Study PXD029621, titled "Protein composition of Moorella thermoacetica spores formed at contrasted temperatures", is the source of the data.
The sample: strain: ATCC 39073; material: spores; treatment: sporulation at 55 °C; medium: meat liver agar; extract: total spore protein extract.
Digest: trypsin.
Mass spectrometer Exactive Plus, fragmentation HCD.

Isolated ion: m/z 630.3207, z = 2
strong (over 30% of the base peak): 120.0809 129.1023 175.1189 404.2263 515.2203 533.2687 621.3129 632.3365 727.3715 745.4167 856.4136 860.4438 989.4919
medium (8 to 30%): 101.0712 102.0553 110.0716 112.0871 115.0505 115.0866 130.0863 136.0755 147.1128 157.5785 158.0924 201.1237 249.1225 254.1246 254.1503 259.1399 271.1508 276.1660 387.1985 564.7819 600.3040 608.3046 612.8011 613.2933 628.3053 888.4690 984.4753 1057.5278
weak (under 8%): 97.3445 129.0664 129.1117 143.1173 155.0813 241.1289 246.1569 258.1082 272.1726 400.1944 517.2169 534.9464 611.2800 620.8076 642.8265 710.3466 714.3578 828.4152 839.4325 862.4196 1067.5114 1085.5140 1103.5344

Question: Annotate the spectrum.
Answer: Imm-Q 101.0712, Imm-E 102.0553, Imm-R-NH3 112.0871, b_2 115.0505, Imm-R 129.1117, y_1-NH3 158.0924, y_1 175.1189, b_3-NH3 254.1246, int. EQ 258.1082, y_2-NH3 259.1399, b_3 271.1508, y_2 276.1660, y_3-NH3 387.1985, b_4 400.1944, y_3 404.2263, b_5 515.2203, y_4 533.2687, y_9-NH3^2 564.7819, b_6-NH3 611.2800, p-H2O^2 621.3129, b_6 628.3053, y_5 632.3365, b_7-NH3 710.3466, b_7 727.3715, y_6 745.4167, a_8 828.4152, b_8 856.4136, y_7 860.4438, b_9 984.4753, y_8 989.4919, a_10 1057.5278, b_10-H2O 1067.5114, b_10 1085.5140

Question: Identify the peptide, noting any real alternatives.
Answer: GGREDLVEQTR, probability 0.99

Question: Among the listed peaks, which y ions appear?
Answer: y1, y2, y3, y4, y5, y6, y7 and y8.

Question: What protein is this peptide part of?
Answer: GatB/Yqey (Moth_1214, Q2RJ61), residues 72 to 82 (other genes whose proteins hold it: 1).

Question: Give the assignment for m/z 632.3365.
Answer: Ion: y_5. m/z: 632.3365. Corresponds to the last 5 residues (VEQTR), charge 1+.

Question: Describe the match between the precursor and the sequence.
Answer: Compared with the calculated m/z (630.3206), the error amounts to +0.2 ppm.